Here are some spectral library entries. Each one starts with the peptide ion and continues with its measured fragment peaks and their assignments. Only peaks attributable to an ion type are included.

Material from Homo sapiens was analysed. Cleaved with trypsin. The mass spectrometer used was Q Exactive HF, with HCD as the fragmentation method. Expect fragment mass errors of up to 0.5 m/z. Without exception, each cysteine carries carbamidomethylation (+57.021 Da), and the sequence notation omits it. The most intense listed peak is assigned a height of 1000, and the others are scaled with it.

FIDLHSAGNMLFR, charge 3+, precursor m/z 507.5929
1) 1032.51|137 "y9"
2) 896.38|229 "y8 isotope"
3) 895.42|1000 "y8"
4) 878.40|113 "y8-NH3"
5) 808.40|458 "y7"
6) 737.35|294 "y6"
7) 566.29|141 "y4"
8) 516.88|265 "y9++"
9) 435.22|254 "y3"
10) 376.09|148 "b3"
11) 369.17|182 "y6++"
12) 348.14|184 "a3 or b6-H2O++"
13) 322.22|188 "y2"
14) 305.09|101 "y2-NH3"
15) 243.13|104 "b2-H2O"
16) 233.19|564 "a2"
17) 175.10|198 "y1"
Estimated confidence: 0.99